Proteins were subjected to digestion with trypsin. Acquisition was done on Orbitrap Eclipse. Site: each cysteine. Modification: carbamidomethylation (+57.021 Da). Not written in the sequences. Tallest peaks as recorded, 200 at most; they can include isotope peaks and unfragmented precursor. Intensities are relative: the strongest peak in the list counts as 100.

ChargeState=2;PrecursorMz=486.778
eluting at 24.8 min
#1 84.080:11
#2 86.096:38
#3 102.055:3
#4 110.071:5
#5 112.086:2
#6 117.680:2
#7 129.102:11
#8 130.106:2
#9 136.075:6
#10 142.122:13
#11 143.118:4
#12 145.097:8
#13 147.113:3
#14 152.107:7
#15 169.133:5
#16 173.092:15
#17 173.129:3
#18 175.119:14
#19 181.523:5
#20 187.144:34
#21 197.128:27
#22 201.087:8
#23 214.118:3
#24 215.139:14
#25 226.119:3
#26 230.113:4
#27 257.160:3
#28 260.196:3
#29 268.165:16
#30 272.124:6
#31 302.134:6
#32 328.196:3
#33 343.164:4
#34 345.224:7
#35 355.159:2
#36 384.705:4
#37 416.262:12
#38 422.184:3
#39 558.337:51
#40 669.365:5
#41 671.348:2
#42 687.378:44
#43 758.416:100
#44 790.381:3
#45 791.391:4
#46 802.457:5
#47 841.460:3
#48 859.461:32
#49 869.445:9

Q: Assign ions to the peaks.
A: 175.119: y1; 345.224: y3; 416.262: y4; 558.337: y6; 687.378: y7; 758.416: y8; 859.461: y9; 215.139: b2; 257.160: y2-NH3; 328.196: y3-NH3; 669.365: y7-H2O; 841.460: y9-H2O; 197.128: b2-H2O; 268.165: b3-H2O; 187.144: a2; 145.097: int TA-CO; 173.092: int TA; 201.087: int AE; 214.118: int AAA; 272.124: int AEA; 302.134: int TAE; 343.164: int AEAA; 86.096: Imm-L/I; 102.055: Imm-E; 112.086: Imm-R-NH3

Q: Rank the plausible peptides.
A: LTAEAAAAVR, 0.99

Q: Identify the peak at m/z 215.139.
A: The peak at m/z 215.139 belongs to b2, i.e. the first 2 residues (LT), charge 1+.